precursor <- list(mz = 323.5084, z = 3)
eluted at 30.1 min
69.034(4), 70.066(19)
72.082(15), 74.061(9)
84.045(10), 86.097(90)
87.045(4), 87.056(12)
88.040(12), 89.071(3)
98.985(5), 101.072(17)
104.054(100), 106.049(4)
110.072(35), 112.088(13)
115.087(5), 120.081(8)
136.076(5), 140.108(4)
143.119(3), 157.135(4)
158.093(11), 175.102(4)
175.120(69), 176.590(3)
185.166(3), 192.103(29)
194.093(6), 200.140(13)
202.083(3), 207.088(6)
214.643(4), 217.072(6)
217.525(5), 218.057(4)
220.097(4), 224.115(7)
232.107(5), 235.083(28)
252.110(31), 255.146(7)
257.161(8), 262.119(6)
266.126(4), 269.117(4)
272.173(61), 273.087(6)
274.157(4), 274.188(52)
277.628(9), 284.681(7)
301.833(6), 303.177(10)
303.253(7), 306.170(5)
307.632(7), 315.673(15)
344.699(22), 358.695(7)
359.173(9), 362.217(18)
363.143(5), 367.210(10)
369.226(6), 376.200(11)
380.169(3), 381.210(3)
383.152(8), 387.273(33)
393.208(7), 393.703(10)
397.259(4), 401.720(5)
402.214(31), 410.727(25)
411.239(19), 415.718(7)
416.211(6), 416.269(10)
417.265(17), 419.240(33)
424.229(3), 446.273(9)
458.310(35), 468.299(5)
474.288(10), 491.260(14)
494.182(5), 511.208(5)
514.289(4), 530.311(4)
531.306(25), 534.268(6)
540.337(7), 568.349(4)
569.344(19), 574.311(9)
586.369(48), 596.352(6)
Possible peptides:
#1 MNHQALVR (0.99)
Formula: C40H69N15O11S; Mass error: +1.2 ppm; Bond coverage: 7 of 7; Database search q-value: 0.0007; Protein match: Golgi-resident adenosine 3',5'-bisphosphate 3'-phosphatase (BPNT2, Q9NX62); Position in protein: 341-348; Measured neutral mass: 967.503 Da
Peak annotations:
m/z 175.12: y1 +R
m/z 274.19: y2 +V
m/z 387.27: y3 +L
m/z 458.31: y4 +A
m/z 586.37: y5 +Q
m/z 362.22: y6++ +H
m/z 419.24: y7++ +N
m/z 383.15: b3 +MNH
m/z 511.21: b4 +Q
m/z 158.09: y1-NH3
m/z 257.16: y2-NH3
m/z 569.34: y5-NH3
m/z 410.73: y7-NH3++
m/z 494.18: b4-NH3
m/z 224.12: int(NH-CO)
m/z 252.11: int(NH)
m/z 266.13: int(HQ)
m/z 380.17: int(NHQ)
m/z 72.08: V immonium
m/z 84.05: Q-NH3 immonium
m/z 86.10: L/I immonium
m/z 87.06: N immonium
m/z 101.07: Q immonium
m/z 104.05: M immonium
m/z 110.07: H immonium
m/z 112.09: R-NH3 immonium

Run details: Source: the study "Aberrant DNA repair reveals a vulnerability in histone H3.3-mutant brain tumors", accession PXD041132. The biological material was derived from Homo sapiens. Proteins were subjected to digestion with trypsin. Fragment spectra were generated by HCD and measured on Q Exactive HF.